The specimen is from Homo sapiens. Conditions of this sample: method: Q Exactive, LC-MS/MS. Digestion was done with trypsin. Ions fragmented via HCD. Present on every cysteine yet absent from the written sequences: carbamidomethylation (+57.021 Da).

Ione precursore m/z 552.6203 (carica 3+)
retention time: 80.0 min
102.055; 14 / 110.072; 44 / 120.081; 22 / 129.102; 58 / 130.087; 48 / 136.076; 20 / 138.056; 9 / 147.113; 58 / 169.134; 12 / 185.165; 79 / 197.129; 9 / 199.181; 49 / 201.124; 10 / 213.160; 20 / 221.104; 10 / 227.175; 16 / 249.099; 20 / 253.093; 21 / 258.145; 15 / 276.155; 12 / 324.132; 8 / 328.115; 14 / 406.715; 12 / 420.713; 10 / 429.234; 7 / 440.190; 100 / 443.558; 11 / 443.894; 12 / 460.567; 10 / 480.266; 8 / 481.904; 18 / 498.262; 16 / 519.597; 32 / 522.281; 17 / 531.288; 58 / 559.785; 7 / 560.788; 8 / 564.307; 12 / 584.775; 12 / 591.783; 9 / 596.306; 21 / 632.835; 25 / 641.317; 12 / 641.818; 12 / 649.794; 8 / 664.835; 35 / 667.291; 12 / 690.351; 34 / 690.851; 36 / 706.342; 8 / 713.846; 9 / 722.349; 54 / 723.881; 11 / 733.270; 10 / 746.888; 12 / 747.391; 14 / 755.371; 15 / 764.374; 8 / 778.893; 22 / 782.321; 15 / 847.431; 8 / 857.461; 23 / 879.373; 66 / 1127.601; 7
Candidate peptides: {"VLDHAM(+15.99)EAERLVEK": 0.99}
Modified residues: oxidation on M6 | Elemental formula: C70H118N20O24S | Explained intensity: 58% | Bonds covered: 9 of 13 | Protein match: Spectrin beta chain, non-erythrocytic 2 (SPTBN2, O15020) | Neutral mass: 1654.839 Da
Peak identities: [(147.113, "y1"), (276.155, "y2"), (560.788, "y9^2+"), (596.306, "y10^2+"), (664.835, "y11^2+"), (443.558, "y11^3+"), (722.349, "y12^2+"), (481.904, "y12^3+"), (778.893, "y13^2+"), (519.597, "y13^3+"), (213.160, "b2"), (584.775, "b10^2+"), (641.317, "b11^2+"), (690.851, "b12^2+"), (755.371, "b13^2+"), (129.102, "y1-18"), (130.087, "y1-17"), (258.145, "y2-18"), (1127.601, "y10-64"), (564.307, "y10-64^2+"), (632.835, "y11-64^2+"), (690.351, "y12-64^2+"), (746.888, "y13-64^2+"), (185.165, "a2"), (531.288, "prec-64^3+"), (324.132, "int. DHA"), (102.055, "immonium E"), (110.072, "immonium H"), (443.894, "y11^3+ M+1"), (641.818, "b11^2+ M+1"), (747.391, "y13-64^2+ M+1")]